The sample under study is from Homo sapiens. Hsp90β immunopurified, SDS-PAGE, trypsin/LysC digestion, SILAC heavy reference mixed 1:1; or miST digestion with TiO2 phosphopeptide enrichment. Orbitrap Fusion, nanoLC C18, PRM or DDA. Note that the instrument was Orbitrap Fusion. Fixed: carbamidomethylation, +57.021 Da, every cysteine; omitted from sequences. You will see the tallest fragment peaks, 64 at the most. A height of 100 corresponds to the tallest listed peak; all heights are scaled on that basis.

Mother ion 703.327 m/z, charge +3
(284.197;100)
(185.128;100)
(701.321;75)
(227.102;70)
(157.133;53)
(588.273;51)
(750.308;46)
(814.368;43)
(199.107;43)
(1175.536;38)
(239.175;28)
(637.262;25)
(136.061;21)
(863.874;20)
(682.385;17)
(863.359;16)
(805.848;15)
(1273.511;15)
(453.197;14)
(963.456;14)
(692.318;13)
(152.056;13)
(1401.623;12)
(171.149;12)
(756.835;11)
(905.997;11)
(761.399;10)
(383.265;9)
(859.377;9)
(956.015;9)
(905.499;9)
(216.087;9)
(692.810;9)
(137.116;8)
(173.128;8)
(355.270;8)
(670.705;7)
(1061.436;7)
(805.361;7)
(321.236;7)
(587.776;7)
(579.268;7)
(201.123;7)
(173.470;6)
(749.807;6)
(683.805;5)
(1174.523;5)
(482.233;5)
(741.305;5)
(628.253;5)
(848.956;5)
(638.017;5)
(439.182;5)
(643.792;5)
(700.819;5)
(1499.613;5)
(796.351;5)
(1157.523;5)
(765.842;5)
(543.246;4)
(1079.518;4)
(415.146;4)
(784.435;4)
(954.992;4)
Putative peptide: ALVVPEPEPDSDS[Phospho]NQER[Label:13C(6)15N(4)]K[Label:13C(6)15N(2)] [0.95]
Formula: C72[13C]12H137N18[15N]6O36P; Monoisotopic mass: 2106.9590 Da; Explained intensity: 74%; Protein: E3 ubiquitin-protein ligase BRE1A (RNF20, Q5VTR2); Protein's organism: Homo sapiens; Observed mass: 2106.959 Da; Order not fixed by the main ion series: A1-L2, P5-E6, P7-E8, P9-D10, S11-D12, S13-E16, R17-K18
Peak assignments: 284.197 = b3, 185.128 = b2, 701.321 = y12-98^2, 227.102 = int(PE), 157.133 = a2, 588.273 = y10-98^2, 750.308 = y12^2, 814.368 = y14-98^2, 199.107 = int(PE-28), 1175.536 = y10-98, 637.262 = y10^2, 863.874 = y14^2+i, 863.359 = y14^2, 1273.511 = y10, 453.197 = int(PEPE), 963.456 = y8-98, 1401.623 = y12-98, 761.399 = y6-98, 383.265 = b4, 859.377 = y6, 137.116 = y1-18, 355.270 = a4, 1061.436 = y8, 321.236 = y2, 482.233 = y8-98^2, 741.305 = y12-18^2, 628.253 = y10-18^2, 439.182 = int(PEPD), 1499.613 = y12, 765.842 = y13-98^2, 415.146 = int(PDSD)